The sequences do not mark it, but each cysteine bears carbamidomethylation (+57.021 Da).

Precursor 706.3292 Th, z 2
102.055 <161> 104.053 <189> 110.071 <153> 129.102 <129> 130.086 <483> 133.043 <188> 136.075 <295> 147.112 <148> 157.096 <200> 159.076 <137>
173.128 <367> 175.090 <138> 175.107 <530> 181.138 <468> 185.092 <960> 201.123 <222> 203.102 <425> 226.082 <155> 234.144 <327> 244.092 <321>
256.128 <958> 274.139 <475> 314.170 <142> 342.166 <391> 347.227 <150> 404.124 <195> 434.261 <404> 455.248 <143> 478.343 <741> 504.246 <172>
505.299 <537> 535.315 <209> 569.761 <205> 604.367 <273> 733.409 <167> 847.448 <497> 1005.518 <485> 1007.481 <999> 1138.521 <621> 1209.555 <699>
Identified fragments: {"immonium E": 102.06, "immonium M": 104.05, "y(1)-H2O": 129.10, "y(1)-NH3": 130.09, "immonium C(cam)": 133.04, "y(1)": 147.11, "int. AS": 159.08, "int. SL-CO": 173.13, "a(2)": 175.11, "b(2)-H2O": 185.09, "int. SL": 201.12, "b(2)": 203.10, "int. NE-H2O": 226.08, "y(2)": 234.14, "int. NE": 244.09, "b(3)-H2O": 256.13, "b(3)": 274.14, "y(3)": 347.23, "int. CNE": 404.12, "y(4)": 434.26, "y(9)^2+": 504.25, "y(5)": 505.30, "y(10)^2+": 569.76, "y(6)": 604.37, "y(7)": 733.41, "y(8)": 847.45, "y(9)": 1007.48, "y(10)": 1138.52, "y(11)": 1209.56}
Rank 1: TTAMCNEVASLSK
ID confidence: confident
Alternatives: nothing close
Modified residues: only the fixed ones | Chemical formula: C56H98N16O22S2 | Monoisotopic mass: 1410.6483 Da | Source protein: Protein NOXP20 (FAM114A1, Q8IWE2) | Residues: 490-502 | Organism: Homo sapiens | Measured neutral mass: 1410.644 Da

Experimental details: Taxonomy: Homo sapiens. Fragmentation: HCD.